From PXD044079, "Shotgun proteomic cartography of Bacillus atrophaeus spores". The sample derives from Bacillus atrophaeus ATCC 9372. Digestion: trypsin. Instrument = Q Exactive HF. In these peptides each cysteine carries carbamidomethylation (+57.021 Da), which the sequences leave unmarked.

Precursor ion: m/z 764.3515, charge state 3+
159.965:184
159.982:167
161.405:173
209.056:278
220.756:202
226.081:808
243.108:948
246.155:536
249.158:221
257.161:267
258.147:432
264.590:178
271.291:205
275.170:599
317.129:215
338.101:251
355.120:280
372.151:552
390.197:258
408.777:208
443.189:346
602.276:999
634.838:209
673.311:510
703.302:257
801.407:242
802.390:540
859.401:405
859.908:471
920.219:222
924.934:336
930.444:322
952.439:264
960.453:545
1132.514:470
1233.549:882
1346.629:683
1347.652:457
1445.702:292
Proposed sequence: NQEAMNSAVLTSDEKAPDDQK (0.99)
Intensity explained: 74%
From protein: Bifunctional cytochrome P450/NADPH--P450 reductase (BATR1942_01195, A0ABN3Z921)
Protein positions: 455-475
Observed mass: 2290.033 Da
Fragment assignments: 275.170 y2, 390.197 y3, 602.276 y5, 673.311 y6, 801.407 y7, 930.444 y8, 1132.514 y10, 1233.549 y11, 1346.629 y12, 1445.702 y13, 802.390 y15 2+, 859.401 y16 2+, 924.934 y17 2+, 960.453 y18 2+, 243.108 b2, 372.151 b3, 443.189 b4, 257.161 y2-H2O, 258.147 y2-NH3, 226.081 b2-NH3, 355.120 b3-NH3, 317.129 int AMN, 859.908 y16 2+ M+1